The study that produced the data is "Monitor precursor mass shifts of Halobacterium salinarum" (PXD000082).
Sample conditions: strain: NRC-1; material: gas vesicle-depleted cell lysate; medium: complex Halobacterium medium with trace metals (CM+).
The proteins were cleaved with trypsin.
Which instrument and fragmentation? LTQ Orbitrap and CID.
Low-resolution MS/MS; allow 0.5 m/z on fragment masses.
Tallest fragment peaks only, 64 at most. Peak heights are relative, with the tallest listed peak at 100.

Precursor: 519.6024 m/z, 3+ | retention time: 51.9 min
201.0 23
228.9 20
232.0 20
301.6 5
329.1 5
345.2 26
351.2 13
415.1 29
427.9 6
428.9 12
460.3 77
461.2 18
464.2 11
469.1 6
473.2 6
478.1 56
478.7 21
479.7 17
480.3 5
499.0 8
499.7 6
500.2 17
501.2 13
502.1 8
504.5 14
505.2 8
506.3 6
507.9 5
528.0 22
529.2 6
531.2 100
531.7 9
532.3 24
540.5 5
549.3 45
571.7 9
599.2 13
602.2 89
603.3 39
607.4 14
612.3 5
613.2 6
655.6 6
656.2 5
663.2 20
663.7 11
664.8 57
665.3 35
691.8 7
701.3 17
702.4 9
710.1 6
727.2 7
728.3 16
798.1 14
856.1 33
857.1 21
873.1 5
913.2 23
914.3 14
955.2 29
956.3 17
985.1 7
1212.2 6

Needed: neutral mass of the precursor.
1555.785 Da [(m/z − 1.00728) × 3].

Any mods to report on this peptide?
No, nothing to report.

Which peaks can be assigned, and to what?
a2 = 201.0, b2 = 228.9, y2 = 232.0, y6^2 = 301.6, y3 = 345.2, y7^2 = 351.2, b4 or y8^2 = 415.1, b8^2 = 428.9, y4 = 460.3, y4 isotope = 461.2, b9-H2O^2 = 469.1, b9^2 = 478.1, a5 = 500.2, b5 = 528.0, b5 isotope = 529.2, y5 = 531.2, b11^2 = 549.3, y11^2 = 571.7, b6 = 599.2, y6 = 602.2, y6 isotope = 603.3, y12^2 = 607.4, b13^2 = 663.2, y13^2 = 664.8, b14^2 = 691.8, y7 = 701.3, y7 isotope = 702.4, b7 = 728.3, b8 = 856.1, b8 isotope = 857.1, b9 = 955.2, b9 isotope = 956.3

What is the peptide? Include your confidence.
1. DIDALAEQVAADLGR - 0.99

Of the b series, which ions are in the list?
b2, b5, b6, b7, b8, b9, b11, b13 and b14.

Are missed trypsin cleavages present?
The peptide contains none.